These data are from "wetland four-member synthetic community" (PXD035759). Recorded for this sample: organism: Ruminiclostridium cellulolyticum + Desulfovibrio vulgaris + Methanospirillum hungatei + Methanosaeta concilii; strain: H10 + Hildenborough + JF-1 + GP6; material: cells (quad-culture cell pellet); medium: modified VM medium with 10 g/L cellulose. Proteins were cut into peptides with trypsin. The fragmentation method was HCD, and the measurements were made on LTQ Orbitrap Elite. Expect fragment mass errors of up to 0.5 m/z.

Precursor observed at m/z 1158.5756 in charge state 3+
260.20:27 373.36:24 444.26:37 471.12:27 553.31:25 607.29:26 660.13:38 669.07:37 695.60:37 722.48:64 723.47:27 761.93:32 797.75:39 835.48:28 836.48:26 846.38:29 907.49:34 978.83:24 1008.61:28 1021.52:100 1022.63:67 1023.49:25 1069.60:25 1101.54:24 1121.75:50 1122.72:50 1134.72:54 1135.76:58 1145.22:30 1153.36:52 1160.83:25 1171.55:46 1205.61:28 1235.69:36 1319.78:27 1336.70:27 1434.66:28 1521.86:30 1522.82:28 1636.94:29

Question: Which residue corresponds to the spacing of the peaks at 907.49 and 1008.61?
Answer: For a gap of 101.12, the match is threonine (T), with residue mass 101.05.

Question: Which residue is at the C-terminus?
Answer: K, that is, lysine.

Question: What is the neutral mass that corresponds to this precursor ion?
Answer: Applying (m/z − 1.00728) × 3 yields 3472.705 Da.

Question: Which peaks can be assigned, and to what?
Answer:
y2: 260.20
y3: 373.36
y4: 444.26
y5: 607.29
y6: 722.48
y7: 835.48
y9: 1021.52
y10: 1134.72
y11: 1205.61
y12: 1319.78
b8: 907.49
b9: 1008.61
b10: 1121.75
b11: 1235.69
b12: 1336.70
b12²⁺: 669.07
y13 or b27²⁺: 1434.66
y14 or b14: 1521.86
y6 M+1: 723.47
y9 M+1: 1022.63

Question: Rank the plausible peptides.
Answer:
1. KYLLNSSTTINTANADMNSDNAIDAIDYALLK (confidence 0.99)

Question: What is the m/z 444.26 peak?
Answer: The m/z 444.26 peak is y4, meaning the last 4 residues (ALLK), charge 1+.